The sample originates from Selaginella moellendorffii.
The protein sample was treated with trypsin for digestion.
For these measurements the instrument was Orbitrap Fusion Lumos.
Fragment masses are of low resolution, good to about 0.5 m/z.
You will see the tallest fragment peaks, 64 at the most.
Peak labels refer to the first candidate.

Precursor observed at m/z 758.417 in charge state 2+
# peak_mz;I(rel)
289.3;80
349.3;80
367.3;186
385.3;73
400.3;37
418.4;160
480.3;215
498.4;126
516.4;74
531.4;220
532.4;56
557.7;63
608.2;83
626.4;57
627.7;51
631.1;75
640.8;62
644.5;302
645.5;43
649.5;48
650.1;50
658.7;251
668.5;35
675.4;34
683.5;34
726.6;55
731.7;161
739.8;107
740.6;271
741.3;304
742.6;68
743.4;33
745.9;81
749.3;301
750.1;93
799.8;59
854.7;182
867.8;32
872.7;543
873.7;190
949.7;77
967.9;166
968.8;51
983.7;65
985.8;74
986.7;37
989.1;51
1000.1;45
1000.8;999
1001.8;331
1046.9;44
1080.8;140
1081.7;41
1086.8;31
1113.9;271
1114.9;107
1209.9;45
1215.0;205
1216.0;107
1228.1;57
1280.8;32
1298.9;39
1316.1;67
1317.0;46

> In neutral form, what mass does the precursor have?
It comes to 1514.819 Da, via (m/z − 1.00728) × 2.

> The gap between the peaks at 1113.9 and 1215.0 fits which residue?
Spacing 101.1 -> threonine (T), residue mass 101.0.

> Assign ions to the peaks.
y9 at 1000.8; y8 at 872.7; y9 M+1 at 1001.8; y6 or b6 at 644.5; p-H2O++ at 749.3; y7-NH3 at 740.6; y10 at 1113.9; y12++ at 658.7; y5 at 531.4; y11 at 1215.0; y8 M+1 at 873.7; b8-H2O or y8-H2O at 854.7; y4 at 418.4; b10-H2O at 1080.8; b5-H2O at 498.4; y11 M+1 at 1216.0; y10 M+1 at 1114.9; y11++ at 608.2; y3 at 289.3; b9 at 985.8; b5 at 516.4; b7-NH3 at 742.6; y12 at 1316.1; y9-NH3 at 983.7; y10++ at 557.7; b6-H2O at 626.4; y5 M+1 at 532.4; y12 M+1 at 1317.0; b11-H2O at 1209.9; b9 M+1 at 986.7; b7-NH3 M+1 at 743.4; b12-H2O at 1280.8

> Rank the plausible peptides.
* EATTLQDILLEAAK (99%)

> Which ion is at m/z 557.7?
The annotation at m/z 557.7 is y10++, which stands for the last 10 residues (LQDILLEAAK), charge 2+.

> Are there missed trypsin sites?
No missed sites.

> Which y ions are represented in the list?
y3, y4, y5, y8, y9, y10, y11 and y12.

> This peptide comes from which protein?
Bacterial surface antigen (D15) domain-containing protein (SELMODRAFT_144680, D8R8C0), residues 35 to 48; it is shared, with other genes numbering 1.